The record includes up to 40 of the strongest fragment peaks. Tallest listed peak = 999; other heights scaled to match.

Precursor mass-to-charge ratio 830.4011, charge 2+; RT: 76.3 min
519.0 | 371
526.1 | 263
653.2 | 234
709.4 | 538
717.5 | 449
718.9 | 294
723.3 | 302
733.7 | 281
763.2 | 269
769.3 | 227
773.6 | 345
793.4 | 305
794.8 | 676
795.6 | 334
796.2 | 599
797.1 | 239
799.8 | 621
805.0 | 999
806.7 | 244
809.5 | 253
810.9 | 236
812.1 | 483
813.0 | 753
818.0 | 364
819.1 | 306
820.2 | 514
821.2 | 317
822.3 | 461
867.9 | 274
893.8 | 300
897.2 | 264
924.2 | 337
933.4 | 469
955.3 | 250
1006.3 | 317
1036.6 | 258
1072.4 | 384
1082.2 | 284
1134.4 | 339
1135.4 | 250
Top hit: DVVVIQWDGEDGTAR [good]
Modifications: none | Formula: C71H110N20O26 | Theoretical neutral mass: 1658.7900 Da | Precursor error: -1.4 ppm | Intensity explained: 17% | Bond coverage: 6 of 14 | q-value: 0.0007 | Observed mass: 1658.788 Da
Peaks accounted for: 519.0 is y5, 820.2 is y8, 1006.3 is y9, 1134.4 is y10, 723.3 is y13(2+), 526.1 is b5, 955.3 is b8, 1135.4 is y10 isotope

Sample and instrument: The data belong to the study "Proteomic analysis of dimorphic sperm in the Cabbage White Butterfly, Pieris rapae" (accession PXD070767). Derived from Pieris rapae rapae. Conditions of this sample: health: wild-caught adult male. The peptides come from proteins digested with trypsin. The mass spectrometer used was Orbitrap Fusion Lumos, with CID as the fragmentation method. Fragment masses are of low resolution, good to about 0.5 m/z.